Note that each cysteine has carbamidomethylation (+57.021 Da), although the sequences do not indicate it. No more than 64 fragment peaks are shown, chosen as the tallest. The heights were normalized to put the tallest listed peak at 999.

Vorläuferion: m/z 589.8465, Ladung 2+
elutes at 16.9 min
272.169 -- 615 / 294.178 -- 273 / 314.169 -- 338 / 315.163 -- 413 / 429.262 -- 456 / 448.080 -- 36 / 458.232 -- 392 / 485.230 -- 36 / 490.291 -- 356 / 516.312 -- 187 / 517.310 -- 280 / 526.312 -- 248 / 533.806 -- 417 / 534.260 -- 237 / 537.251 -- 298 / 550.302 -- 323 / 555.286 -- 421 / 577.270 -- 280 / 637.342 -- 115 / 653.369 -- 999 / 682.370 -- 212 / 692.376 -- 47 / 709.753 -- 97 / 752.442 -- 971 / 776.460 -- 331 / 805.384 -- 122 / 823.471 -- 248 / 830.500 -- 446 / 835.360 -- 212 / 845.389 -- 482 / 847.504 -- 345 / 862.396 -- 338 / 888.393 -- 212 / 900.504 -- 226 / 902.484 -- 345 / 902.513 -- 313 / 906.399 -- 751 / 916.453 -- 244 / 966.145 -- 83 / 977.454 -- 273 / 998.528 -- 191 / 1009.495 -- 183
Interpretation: ILEAVHIAANK
Conf.: high, 99%
PTMs: none
Elemental formula: C53H91N15O15
Matched intensity: 29%
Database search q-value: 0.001
Neutral mass: 1177.678 Da
Stretches of unproven order: I1-E3, A9-K11
Assignments: 314.169 internal-LEA, 315.163 y3-NH3, 516.312 y5, 653.369 y6, 752.442 y7, 776.460 b7, 823.471 y8, 847.504 b8

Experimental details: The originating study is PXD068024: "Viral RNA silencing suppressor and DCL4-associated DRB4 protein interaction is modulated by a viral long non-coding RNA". The sample was prepared from Nicotiana benthamiana. Conditions of this sample: material: leaf; treatment: TurboID-EYFP-p14 (bait); extract: streptavidin enrichment of biotinylated proteins; dose: 200 µM biotin; time: 40 h post-infiltration plus 6 h biotin; method: timsTOF Pro 2, DDA. Protein digestion was performed with trypsin.